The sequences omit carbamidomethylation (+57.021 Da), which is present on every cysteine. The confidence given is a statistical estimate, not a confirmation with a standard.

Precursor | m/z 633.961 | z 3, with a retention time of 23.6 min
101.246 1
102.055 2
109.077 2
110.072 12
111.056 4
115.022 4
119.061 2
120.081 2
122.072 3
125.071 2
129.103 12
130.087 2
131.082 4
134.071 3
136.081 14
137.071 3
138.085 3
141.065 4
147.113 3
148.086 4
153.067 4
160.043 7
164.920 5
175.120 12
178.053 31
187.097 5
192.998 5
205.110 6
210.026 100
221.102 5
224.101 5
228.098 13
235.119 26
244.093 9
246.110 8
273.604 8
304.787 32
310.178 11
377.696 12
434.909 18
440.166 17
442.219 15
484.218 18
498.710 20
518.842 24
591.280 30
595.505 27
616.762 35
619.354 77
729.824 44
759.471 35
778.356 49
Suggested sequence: SASVPHEDEDDVSGKATR (confidence 0.90)
PTMs: none | Elemental formula: C76H122N24O33 | Share of listed intensity explained: 29% | Bond coverage: 5 of 17 | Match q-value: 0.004 | Protein's organism: Chlamydomonas reinhardtii | Observed mass: 1898.861 Da
Peak labels:
  619.354 y6
  778.356 y14++
  729.824 y13++
  228.098 b3-H2O
  110.072 imm H
  175.120 y1
  310.178 y6++
  246.110 b3
  131.082 a2
  141.065 b2-H2O
  102.055 imm E

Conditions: The sample originates from Chlamydomonas reinhardtii. Sample details: material: isolated lipid droplets; treatment: nitrogen starvation; genotype: abhd1-2 knockout. The peptides result from digestion with trypsin. MS used: Q Exactive HF.